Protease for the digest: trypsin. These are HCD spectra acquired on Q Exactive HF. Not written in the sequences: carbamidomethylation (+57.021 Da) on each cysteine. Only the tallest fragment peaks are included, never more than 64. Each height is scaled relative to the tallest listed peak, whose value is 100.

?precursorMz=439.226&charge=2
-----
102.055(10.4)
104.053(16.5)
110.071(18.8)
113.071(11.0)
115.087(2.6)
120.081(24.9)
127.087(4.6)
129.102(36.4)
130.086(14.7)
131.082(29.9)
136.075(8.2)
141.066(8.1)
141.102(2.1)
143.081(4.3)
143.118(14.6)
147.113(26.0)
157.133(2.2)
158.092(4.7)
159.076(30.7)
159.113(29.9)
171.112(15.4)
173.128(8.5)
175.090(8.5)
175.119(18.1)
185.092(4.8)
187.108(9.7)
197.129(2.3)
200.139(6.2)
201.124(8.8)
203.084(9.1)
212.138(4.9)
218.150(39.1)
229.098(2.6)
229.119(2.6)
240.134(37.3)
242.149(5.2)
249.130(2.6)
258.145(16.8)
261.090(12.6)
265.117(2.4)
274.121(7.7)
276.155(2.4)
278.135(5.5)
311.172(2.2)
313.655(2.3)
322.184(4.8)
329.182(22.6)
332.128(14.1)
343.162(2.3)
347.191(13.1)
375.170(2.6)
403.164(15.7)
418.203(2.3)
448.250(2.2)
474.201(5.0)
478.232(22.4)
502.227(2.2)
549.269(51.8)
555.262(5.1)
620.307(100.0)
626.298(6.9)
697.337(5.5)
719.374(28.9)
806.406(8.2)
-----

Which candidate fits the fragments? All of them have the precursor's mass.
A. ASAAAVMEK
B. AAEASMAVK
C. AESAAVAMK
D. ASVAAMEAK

Chosen: D (ASVAAMEAK). Count the b and y ions that match: 5 for A, 4 for B, 2 for C and 11 for D.

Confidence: 99%
Annotation: 147.113 -> y1, 218.150 -> y2, 347.191 -> y3, 478.232 -> y4, 549.269 -> y5, 620.307 -> y6, 719.374 -> y7, 806.406 -> y8, 159.076 -> b2, 258.145 -> b3, 329.182 -> b4, 129.102 -> y1-H2O, 130.086 -> y1-NH3, 200.139 -> y2-H2O, 201.124 -> y2-NH3, 141.066 -> b2-H2O, 240.134 -> b3-H2O, 311.172 -> b4-H2O, 131.082 -> a2, 115.087 -> internal AA-CO, 143.081 -> internal AA, 143.118 -> internal VA-CO, 159.113 -> internal SV-CO, 171.112 -> internal VA, 175.090 -> internal AM-CO, 187.108 -> internal SV, 203.084 -> internal AM, 242.149 -> internal VAA, 261.090 -> internal ME, 274.121 -> internal AAM, 332.128 -> internal AME, 403.164 -> internal AAME, 102.055 -> imm(E), 104.053 -> imm(M)